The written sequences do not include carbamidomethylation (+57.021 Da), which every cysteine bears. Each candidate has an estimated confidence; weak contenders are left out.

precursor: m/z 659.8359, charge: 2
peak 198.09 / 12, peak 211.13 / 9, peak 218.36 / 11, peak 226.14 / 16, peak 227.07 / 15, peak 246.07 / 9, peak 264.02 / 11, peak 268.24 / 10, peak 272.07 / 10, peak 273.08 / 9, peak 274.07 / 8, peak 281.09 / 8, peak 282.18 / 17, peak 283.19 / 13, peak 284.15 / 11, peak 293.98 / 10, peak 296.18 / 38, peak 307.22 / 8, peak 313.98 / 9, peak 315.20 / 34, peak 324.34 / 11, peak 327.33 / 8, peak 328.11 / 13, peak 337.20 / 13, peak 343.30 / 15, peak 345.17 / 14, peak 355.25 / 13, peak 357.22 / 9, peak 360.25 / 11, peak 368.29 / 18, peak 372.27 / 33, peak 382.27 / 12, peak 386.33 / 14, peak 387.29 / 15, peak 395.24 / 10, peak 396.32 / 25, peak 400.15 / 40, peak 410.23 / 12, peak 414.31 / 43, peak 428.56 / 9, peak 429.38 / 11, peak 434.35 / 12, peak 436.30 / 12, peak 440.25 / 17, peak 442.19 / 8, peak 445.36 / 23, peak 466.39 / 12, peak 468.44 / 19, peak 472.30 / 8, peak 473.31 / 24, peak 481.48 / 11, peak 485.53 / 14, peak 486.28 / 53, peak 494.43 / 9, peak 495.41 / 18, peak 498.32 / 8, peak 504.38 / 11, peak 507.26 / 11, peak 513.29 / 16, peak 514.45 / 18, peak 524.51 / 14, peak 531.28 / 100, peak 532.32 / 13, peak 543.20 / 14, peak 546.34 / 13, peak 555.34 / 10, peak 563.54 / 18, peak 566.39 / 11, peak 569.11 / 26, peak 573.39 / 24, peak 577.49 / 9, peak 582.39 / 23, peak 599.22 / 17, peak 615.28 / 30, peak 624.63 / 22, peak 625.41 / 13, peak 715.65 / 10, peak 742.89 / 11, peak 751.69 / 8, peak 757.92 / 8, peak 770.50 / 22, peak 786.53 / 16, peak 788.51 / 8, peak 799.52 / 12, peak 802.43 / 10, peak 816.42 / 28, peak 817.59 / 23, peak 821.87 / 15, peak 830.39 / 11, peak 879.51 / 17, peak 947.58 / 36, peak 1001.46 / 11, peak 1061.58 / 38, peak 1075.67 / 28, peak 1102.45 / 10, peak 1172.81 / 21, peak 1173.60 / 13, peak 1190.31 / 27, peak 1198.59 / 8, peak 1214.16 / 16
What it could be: {"SAVNMYAHNLAK": "99%"}
Chemical formula: C57H91N17O17S | Matched intensity: 22% | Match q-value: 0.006 | From protein: Short chain dehydrogenase family protein (CGC20_0400, A0A3S7X8Y7) | Location: 171-182 | Measured neutral mass: 1317.657 Da
Explained peaks:
- y2+, 218.36
- y6++, 327.33
- b4-NH3+, 355.25
- b4+, 372.27
- y4+, 445.36
- b5-NH3+, 486.28
- y9++, 531.28
- y5+, 582.39
- y7-NH3+, 799.52
- y7+, 816.42
- y8+, 947.58
- y9+, 1061.58

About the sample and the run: This one is from Leishmania donovani. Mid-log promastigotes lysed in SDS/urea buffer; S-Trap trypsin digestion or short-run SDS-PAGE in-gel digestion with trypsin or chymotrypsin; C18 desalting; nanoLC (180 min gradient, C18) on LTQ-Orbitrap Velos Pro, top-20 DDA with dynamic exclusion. Sample conditions: strain: HU3; material: promastigote cells; time: mid-logarithmic growth phase; medium: RPMI with 10% fetal bovine serum and hemin. Proteolysis was carried out with trypsin. The instrument was LTQ Orbitrap Velos. Low-resolution MS/MS; allow 0.5 m/z on fragment masses.